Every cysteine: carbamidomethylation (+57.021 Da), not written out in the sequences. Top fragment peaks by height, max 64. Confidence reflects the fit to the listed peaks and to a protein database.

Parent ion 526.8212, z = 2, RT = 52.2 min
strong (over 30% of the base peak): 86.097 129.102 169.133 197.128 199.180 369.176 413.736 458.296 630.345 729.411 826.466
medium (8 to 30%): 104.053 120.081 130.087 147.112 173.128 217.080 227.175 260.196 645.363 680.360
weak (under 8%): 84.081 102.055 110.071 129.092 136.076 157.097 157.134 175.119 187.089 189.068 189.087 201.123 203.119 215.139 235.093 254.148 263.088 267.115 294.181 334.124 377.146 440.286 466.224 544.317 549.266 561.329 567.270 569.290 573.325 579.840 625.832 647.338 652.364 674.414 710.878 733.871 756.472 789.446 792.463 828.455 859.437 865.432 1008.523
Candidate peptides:
1. LIPVGDPTLK (very high, 99%)
Modified residues: none | Explained intensity: 79% | Bonds covered: 7 of 9 | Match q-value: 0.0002 | Residues the ladder does not order: P7-T8
Ions assigned: 84.081 is Imm-K-NH3; 86.097 is Imm-L/I; 129.102 is y1-H2O; 130.087 is y1-NH3; 147.112 is y1; 157.097 is int. VG; 169.133 is int. PV-CO; 197.128 is int. PV; 199.180 is a2; 215.139 is int. TL; 227.175 is b2; 254.148 is int. PVG; 260.196 is y2; 369.176 is int. PVGD; 413.736 is y8(2+); 440.286 is y4-H2O; 458.296 is y4; 573.325 is y5; 630.345 is y6; 729.411 is y7; 826.466 is y8

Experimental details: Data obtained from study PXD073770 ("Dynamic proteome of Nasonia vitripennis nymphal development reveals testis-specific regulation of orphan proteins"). Species: Nasonia vitripennis. Digested with trypsin. These spectra were measured on Q Exactive HF.